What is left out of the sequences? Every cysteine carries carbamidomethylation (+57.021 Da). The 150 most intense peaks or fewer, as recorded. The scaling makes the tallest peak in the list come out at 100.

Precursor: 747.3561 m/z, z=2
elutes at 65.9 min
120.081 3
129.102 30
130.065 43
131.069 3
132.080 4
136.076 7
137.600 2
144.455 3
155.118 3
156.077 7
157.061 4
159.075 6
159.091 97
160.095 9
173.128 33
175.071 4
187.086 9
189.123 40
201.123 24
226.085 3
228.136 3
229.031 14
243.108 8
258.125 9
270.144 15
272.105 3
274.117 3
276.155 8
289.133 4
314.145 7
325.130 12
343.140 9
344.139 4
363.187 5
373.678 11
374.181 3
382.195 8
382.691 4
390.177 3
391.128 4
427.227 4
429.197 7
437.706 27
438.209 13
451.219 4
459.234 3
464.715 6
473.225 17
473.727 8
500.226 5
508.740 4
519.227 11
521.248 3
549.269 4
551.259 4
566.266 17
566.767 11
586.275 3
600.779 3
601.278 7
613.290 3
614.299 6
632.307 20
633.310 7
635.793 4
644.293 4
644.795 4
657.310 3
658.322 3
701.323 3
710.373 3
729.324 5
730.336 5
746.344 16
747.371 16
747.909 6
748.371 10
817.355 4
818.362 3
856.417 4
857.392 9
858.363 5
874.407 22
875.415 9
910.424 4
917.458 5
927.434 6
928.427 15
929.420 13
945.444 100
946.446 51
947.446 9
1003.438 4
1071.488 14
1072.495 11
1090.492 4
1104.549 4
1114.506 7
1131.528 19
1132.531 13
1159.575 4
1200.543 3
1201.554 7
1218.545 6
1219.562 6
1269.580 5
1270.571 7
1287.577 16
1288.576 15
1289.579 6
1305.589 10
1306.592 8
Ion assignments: 945.44 is b(8), 159.09 is imm(W), 946.45 is b(8) isotope, 189.12 is y(2), 173.13 is int SL-CO, 437.71 is b(7)(2+), 201.12 is int SL, 874.41 is b(7), 632.31 is b(5), 1131.53 is b(9), 473.23 is b(8)(2+), 566.27 is b(9)(2+), 1287.58 is b(11)-H2O, 928.43 is b(8)-NH3, 1288.58 is b(11)-H2O isotope, 1132.53 is b(9) isotope, 438.21 is b(7)(2+) isotope, 519.23 is b(4), 566.77 is b(9)(2+) isotope, 373.68 is b(6)(2+), 1305.59 is b(11), 160.10 is imm(W) isotope, 875.42 is b(7) isotope, 258.13 is int AW, 947.45 is b(8) 2nd isotope, 1306.59 is b(11) isotope, 276.16 is y(3), 473.73 is b(8)(2+) isotope, 243.11 is int NQ, 633.31 is b(5) isotope, 429.20 is b(7)-NH3(2+), 1114.51 is b(9)-NH3, 314.15 is int NQA, 1218.55 is b(10), 614.30 is b(5)-H2O, 1289.58 is b(11)-H2O 2nd isotope, 927.43 is b(8)-H2O, 464.72 is b(8)-NH3(2+), 729.32 is b(6)-NH3, 500.23 is int NQAW, 363.19 is y(4), 289.13 is b(2), 644.80 is b(11)-H2O(2+) isotope, 157.06 is int SS-H2O, 549.27 is y(5), 427.23 is int LNQA, 391.13 is int CTE, 175.07 is int SS, 644.29 is b(11)-H2O(2+), 701.32 is b(12)-NH3(2+), 1200.54 is b(10)-H2O, 272.11 is b(2)-NH3, 390.18 is b(3), 600.78 is b(10)-H2O(2+), 374.18 is b(6)(2+) isotope, 228.14 is int LN, 274.12 is int WS
Candidates:
- KCTELNQAWSSLG (firm)
Formula: C63H100N18O22S; Precursor mass error: -0.3 ppm; Matched intensity: 66%; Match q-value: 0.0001; Protein match: Spectrin alpha chain, non-erythrocytic 1 (SPTAN1, Q13813); Position in protein: 1313-1325; Taxon: Homo sapiens; Neutral mass: 1492.698 Da

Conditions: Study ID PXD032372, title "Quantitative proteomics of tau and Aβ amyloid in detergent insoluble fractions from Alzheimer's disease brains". In terms of species, the sample is from Homo sapiens. Recorded for this sample: material: frontal cortex; clinical group: Alzheimer's disease. The protease used was Lys-N. The measurements used Orbitrap Eclipse as the mass spectrometer and HCD for fragmentation.